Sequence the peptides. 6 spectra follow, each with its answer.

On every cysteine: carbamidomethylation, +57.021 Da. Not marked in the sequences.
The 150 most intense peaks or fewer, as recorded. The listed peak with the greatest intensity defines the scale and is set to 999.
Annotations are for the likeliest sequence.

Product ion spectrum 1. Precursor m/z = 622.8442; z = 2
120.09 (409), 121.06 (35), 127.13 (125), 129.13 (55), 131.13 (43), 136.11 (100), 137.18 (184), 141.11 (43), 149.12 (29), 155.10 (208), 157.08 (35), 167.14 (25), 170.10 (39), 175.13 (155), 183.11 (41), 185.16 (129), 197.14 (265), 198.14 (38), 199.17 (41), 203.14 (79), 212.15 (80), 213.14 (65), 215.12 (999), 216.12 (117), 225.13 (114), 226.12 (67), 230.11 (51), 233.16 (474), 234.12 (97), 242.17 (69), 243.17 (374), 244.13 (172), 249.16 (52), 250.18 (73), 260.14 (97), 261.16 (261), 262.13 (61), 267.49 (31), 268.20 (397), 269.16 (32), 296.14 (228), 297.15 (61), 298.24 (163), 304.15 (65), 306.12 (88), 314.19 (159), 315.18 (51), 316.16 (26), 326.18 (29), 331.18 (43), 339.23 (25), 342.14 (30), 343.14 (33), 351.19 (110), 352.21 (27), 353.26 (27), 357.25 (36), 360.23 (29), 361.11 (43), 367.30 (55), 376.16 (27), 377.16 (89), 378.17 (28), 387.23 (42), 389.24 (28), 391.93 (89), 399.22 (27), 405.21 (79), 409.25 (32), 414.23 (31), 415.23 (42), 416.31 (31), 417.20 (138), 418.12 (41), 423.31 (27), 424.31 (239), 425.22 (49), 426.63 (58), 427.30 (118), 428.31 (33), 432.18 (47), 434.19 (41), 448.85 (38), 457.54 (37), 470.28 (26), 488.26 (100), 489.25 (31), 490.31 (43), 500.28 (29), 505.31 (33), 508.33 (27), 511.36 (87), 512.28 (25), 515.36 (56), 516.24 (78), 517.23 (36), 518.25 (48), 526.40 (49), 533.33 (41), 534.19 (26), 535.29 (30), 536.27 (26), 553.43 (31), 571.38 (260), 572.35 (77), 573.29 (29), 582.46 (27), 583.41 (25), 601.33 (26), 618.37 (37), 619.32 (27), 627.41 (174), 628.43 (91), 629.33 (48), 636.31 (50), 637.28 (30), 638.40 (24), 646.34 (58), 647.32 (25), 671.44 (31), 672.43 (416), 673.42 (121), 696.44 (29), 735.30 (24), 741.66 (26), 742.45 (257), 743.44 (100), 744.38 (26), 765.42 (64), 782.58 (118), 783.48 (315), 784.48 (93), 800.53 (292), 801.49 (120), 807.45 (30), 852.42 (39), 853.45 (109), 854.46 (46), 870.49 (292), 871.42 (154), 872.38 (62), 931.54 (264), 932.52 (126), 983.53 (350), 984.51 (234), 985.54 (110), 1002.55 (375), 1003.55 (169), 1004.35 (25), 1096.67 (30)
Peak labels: {"120.09": "F immonium", "137.18": "y1-H2O", "155.10": "y1", "215.12": "a2", "225.13": "b2-H2O", "243.17": "b2", "250.18": "y2-H2O", "268.20": "y2", "296.14": "b3-H2O", "314.19": "b3", "367.30": "y3", "417.20": "a4", "424.31": "y4", "425.22": "y4 13C", "427.30": "b4-H2O", "428.31": "b4-H2O 13C", "571.38": "y5", "572.35": "y5 13C", "672.43": "y6", "673.42": "y6 13C", "783.48": "y7-NH3", "784.48": "y7-NH3 13C", "800.53": "y7", "801.49": "y7 13C", "931.54": "y8", "932.52": "y8 13C", "1002.55": "y9", "1003.55": "y9 13C"}
First choice: ELAMQTFGVLK[Label:13C(6)15N(2)] - 0.99
Calculated monoisotopic mass: 1243.6726 Da; Protein: ATP-dependent RNA helicase DDX18 (DDX18, Q9NVP1); Position in protein: 262-272; Residues whose order the peaks leave open: E1-L2

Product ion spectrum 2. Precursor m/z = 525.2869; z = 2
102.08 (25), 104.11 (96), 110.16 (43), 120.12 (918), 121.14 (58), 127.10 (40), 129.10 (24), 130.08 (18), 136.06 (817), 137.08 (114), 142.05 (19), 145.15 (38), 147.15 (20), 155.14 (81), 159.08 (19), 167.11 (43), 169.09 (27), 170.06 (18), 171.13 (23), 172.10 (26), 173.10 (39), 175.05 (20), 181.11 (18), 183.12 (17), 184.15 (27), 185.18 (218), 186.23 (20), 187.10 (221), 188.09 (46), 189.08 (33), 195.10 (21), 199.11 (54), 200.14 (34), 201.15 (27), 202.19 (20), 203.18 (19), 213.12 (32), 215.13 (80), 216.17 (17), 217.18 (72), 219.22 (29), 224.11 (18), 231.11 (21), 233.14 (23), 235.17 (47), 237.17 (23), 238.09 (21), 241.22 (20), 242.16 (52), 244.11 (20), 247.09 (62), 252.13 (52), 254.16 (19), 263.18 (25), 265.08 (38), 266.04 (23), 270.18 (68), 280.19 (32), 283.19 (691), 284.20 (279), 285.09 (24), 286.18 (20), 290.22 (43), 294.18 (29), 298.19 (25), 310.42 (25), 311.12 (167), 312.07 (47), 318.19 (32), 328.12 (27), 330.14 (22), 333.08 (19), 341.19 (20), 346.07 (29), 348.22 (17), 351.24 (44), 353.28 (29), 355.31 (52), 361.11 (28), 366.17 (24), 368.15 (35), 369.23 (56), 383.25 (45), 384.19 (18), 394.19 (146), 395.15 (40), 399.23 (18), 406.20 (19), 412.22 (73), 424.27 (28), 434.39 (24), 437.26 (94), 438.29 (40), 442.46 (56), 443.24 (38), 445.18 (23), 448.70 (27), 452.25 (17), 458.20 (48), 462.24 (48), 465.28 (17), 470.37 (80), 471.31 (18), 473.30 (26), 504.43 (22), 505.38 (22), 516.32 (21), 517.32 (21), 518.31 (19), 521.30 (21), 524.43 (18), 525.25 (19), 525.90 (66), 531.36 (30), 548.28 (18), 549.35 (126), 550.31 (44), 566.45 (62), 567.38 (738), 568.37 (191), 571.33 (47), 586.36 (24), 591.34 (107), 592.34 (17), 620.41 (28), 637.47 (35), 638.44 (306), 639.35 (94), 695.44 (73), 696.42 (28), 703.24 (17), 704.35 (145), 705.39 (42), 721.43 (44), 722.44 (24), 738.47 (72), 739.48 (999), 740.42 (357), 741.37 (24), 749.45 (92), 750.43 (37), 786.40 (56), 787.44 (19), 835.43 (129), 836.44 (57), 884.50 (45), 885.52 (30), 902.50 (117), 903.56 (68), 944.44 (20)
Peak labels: {"136.06": "Y immonium", "167.11": "y1-H2O", "185.18": "y1", "280.19": "y2-H2O", "283.19": "a2", "298.19": "y2", "311.12": "b2", "351.24": "y3-H2O", "369.23": "y3", "394.19": "b3-H2O", "395.15": "b3-H2O 13C", "412.22": "b3", "470.37": "y4", "471.31": "y4 13C", "549.35": "y5-H2O", "567.38": "y5", "568.37": "y5 13C", "620.41": "y6-H2O", "638.44": "y6", "639.35": "y6 13C", "721.43": "y7-H2O", "739.48": "y7", "740.42": "y7 13C", "884.50": "y8-H2O", "902.50": "y8", "903.56": "y8 13C"}
First choice: FYTAPTAIR[Label:13C(6)15N(4)] - 0.99
Calculated monoisotopic mass: 1048.5581 Da; Protein: Acetyl-coenzyme A synthetase, cytoplasmic (ACSS2, Q9NR19); Position in protein: 406-414; Residues whose order the peaks leave open: none

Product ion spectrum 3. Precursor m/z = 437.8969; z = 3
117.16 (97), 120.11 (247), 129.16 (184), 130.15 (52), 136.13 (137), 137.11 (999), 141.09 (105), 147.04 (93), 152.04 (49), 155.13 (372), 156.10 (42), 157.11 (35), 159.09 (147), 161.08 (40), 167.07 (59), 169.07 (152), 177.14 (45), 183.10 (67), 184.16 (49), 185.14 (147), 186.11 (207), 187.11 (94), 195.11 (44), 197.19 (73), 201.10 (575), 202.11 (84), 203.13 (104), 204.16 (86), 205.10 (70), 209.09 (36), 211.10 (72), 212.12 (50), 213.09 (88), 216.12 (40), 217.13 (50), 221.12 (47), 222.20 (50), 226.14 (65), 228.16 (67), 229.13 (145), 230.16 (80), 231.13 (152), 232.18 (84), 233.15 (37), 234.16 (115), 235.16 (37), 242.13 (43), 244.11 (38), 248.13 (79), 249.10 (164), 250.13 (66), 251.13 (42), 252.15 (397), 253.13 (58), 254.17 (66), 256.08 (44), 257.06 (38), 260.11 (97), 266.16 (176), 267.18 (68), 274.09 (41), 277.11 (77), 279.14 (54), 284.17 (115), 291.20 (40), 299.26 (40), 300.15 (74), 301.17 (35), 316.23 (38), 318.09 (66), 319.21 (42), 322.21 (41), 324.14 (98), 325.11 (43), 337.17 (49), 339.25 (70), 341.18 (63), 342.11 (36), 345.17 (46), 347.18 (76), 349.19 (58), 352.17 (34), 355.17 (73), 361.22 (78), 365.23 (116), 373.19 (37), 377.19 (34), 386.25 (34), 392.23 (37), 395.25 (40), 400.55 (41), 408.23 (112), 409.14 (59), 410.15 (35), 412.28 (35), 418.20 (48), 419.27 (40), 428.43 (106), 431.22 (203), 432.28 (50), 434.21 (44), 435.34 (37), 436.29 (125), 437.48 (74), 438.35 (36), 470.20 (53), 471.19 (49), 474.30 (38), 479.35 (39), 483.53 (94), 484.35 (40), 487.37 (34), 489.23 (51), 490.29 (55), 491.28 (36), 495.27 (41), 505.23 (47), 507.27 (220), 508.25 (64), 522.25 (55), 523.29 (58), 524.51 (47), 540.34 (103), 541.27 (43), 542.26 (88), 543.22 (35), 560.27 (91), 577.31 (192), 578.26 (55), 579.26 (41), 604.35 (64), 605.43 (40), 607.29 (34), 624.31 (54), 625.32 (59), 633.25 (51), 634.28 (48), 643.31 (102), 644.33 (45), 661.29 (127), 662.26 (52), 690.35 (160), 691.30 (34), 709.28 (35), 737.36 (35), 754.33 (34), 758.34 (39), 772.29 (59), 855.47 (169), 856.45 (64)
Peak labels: {"120.11": "F immonium", "137.11": "y1-H2O", "155.13": "y1", "266.16": "y2-H2O", "284.17": "y2", "365.23": "b3", "408.23": "a4", "431.22": "y3", "432.28": "y3 13C", "523.29": "b5", "542.26": "y4-H2O", "560.27": "y4", "661.29": "y5", "662.26": "y5 13C"}
First choice: K[Label:13C(6)15N(2)]IDASQTEFEK[Label:13C(6)15N(2)] - 0.99
Calculated monoisotopic mass: 1310.6689 Da; Protein: Protein transport protein Sec31A (SEC31A, O94979); Position in protein: 461-471; Residues whose order the peaks leave open: K1-D3, A4-S5

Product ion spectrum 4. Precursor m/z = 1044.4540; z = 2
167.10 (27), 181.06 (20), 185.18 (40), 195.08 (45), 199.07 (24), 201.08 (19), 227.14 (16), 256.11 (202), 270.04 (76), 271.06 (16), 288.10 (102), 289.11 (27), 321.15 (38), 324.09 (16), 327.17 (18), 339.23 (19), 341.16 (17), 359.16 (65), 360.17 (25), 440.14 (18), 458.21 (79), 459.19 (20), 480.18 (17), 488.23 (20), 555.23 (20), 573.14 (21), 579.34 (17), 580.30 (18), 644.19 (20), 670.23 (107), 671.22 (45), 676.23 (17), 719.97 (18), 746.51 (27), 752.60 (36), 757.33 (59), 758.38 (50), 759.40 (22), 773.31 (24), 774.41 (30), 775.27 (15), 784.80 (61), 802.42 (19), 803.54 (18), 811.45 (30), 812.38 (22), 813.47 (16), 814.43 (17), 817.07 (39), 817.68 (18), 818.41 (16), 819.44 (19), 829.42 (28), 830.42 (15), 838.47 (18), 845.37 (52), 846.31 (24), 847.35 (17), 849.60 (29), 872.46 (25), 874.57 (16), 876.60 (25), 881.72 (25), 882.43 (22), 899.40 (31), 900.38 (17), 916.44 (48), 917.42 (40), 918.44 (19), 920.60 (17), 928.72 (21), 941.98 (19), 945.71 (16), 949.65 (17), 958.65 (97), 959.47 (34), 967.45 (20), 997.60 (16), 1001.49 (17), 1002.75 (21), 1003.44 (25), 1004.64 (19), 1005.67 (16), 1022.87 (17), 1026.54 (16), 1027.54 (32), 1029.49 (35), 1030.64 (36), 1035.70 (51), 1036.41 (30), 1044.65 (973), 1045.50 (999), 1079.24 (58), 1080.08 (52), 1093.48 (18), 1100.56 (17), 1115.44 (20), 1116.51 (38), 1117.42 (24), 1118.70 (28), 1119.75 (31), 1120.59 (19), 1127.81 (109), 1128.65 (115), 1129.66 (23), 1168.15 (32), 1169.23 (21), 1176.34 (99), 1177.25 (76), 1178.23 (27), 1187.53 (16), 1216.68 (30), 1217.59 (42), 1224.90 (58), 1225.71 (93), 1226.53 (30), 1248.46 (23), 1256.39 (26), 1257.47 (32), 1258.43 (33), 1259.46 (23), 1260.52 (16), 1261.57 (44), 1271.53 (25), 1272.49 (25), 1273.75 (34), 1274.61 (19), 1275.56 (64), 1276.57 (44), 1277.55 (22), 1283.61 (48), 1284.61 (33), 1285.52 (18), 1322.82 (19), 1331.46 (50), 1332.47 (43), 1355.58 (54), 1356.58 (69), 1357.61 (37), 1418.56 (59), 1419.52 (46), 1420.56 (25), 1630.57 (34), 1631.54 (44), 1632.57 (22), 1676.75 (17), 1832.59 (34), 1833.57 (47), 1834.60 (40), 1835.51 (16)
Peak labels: {"167.10": "y1-H2O", "185.18": "y1", "256.11": "y2", "321.15": "b3-H2O", "339.23": "b3", "440.14": "y4-H2O", "458.21": "y4", "459.19": "y4 13C", "555.23": "b5", "573.14": "y5", "644.19": "y6", "670.23": "b6", "671.22": "b6 13C", "757.33": "y7", "872.46": "y8", "958.65": "y17^2+", "1001.49": "y9", "1035.70": "precursor-H2O^2+", "1115.44": "y10", "1271.53": "y12", "1272.49": "y12 13C", "1331.46": "b12", "1332.47": "b12 13C", "1418.56": "y13", "1419.52": "y13 13C", "1630.57": "b15"}
First choice: GDR[Label:13C(6)15N(4)]SEDFGVNEDLADSDAR[Label:13C(6)15N(4)] - 0.98
Calculated monoisotopic mass: 2086.8943 Da; Protein: Annexin A1 (ANXA1, P04083); Position in protein: 186-204; Residues whose order the peaks leave open: G1-D2, S4-E5, G8-V9, S16-D17

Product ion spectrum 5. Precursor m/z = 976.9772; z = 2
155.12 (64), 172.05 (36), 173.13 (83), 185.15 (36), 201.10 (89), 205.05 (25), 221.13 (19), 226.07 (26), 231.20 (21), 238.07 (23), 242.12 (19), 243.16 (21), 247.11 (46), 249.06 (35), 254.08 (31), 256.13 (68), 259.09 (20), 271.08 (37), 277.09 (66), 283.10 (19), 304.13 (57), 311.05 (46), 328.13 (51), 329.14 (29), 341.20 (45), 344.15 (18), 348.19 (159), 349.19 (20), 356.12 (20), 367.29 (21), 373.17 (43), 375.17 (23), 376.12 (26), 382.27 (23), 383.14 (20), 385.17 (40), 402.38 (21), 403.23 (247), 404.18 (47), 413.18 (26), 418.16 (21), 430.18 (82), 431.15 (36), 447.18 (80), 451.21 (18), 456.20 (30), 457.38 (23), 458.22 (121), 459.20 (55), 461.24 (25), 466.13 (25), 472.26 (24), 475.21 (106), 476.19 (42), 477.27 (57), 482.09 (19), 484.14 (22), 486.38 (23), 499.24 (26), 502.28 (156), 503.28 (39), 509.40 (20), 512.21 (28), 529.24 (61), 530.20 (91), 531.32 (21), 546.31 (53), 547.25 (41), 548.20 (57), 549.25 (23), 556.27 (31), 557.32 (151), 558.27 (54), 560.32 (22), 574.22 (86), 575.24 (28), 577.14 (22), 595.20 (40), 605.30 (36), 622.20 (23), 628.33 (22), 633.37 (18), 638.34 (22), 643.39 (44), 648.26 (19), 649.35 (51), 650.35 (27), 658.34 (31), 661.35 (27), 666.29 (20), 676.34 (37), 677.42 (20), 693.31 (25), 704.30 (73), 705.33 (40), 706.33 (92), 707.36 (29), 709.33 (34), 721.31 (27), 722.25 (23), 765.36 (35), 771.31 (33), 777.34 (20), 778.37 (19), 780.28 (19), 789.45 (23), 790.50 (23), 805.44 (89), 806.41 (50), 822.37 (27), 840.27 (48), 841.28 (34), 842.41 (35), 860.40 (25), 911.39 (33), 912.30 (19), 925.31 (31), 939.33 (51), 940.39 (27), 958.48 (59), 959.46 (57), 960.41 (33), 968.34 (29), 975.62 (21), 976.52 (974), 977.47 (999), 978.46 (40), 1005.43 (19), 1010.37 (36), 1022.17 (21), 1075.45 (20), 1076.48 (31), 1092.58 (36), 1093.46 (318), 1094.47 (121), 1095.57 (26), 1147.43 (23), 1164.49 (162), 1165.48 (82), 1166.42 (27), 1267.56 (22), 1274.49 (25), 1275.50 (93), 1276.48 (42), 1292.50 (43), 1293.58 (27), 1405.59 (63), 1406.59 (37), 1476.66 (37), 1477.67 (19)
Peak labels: {"155.12": "y1", "173.13": "a2", "201.10": "b2", "254.08": "y2", "348.19": "b3", "367.29": "y3-H2O", "385.17": "y3", "477.27": "b4", "499.24": "y4", "530.20": "b5-H2O", "531.32": "b5-H2O 13C", "548.20": "b5", "549.25": "b5 13C", "574.22": "y10-H2O^2+ or y10-NH3^2+", "628.33": "y5", "633.37": "a6", "643.39": "b6-H2O", "661.35": "b6", "765.36": "y6", "771.31": "b7-H2O", "789.45": "b7", "842.41": "b8-H2O", "860.40": "b8", "925.31": "y7", "1075.45": "y9-H2O", "1076.48": "y9-NH3", "1093.46": "y9", "1094.47": "y9 13C", "1147.43": "y10-NH3", "1164.49": "y10", "1165.48": "y10 13C", "1274.49": "y11-H2O", "1292.50": "y11", "1293.58": "y11 13C", "1405.59": "y12", "1406.59": "y12 13C", "1476.66": "y13", "1477.67": "y13 13C"}
First choice: TVFEALQAPACHENMVK[Label:13C(6)15N(2)] - 0.99
Calculated monoisotopic mass: 1951.9376 Da; Protein: AP-2 complex subunit alpha-1 (AP2A1, O95782); Position in protein: 482-498; Residues whose order the peaks leave open: T1-V2, P9-A10

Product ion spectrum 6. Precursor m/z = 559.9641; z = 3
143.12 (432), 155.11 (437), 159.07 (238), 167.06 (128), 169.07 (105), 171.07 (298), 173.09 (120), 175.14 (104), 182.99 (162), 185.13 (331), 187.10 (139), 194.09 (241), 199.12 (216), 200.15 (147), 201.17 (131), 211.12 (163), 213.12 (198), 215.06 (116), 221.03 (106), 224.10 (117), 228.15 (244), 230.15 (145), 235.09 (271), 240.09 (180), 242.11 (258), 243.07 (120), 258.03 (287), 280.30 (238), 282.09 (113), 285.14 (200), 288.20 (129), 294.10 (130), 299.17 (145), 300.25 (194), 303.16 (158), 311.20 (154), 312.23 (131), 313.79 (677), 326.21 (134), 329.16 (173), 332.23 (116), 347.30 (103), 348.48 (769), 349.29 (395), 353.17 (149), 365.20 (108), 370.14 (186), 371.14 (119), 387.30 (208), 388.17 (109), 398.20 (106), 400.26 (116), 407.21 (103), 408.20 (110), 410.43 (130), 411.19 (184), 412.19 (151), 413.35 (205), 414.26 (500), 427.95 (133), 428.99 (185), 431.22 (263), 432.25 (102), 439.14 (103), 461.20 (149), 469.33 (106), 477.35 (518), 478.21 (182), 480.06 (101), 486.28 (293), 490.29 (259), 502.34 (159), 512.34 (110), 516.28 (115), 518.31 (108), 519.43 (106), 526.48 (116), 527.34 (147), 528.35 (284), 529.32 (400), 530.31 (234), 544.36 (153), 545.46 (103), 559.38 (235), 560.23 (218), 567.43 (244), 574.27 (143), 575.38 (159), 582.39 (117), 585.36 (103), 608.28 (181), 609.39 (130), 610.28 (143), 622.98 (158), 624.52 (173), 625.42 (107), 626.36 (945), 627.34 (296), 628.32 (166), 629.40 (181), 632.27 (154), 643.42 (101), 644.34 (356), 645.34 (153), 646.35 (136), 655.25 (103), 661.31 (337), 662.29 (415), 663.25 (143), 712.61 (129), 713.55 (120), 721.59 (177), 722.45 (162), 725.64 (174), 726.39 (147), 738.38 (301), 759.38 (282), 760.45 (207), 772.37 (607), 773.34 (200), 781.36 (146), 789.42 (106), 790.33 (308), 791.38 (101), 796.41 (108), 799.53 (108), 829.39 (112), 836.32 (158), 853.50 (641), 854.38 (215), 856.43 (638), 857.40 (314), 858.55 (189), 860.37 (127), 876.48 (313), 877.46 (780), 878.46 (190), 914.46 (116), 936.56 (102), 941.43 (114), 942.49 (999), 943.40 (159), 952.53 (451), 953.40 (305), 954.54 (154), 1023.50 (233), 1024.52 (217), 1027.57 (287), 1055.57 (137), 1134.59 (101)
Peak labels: {"155.11": "y1", "211.12": "b2-NH3", "228.15": "b2", "285.14": "b3", "348.48": "y3", "398.20": "b4", "413.35": "b8^2+", "477.35": "y4", "478.21": "y4 13C", "512.34": "y9^2+", "527.34": "b5", "738.38": "y6", "790.33": "y14^2+", "853.50": "y7", "854.38": "y7 13C", "952.53": "y8", "953.40": "y8 13C", "1023.50": "y9"}
First choice: VQGLEQAVDNFEGK[Label:13C(6)15N(2)]K[Label:13C(6)15N(2)] - 0.99
Calculated monoisotopic mass: 1676.8704 Da; Protein: BAG family molecular chaperone regulator 3 (BAG3, O95817); Position in protein: 432-446; Residues whose order the peaks leave open: N10-F11, G13-K14

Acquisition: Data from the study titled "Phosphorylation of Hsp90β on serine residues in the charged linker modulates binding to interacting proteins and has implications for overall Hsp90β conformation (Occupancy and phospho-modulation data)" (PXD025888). Taxonomy: Homo sapiens. Instrument: Orbitrap Fusion. MS2 resolution: low (0.5 m/z tolerance).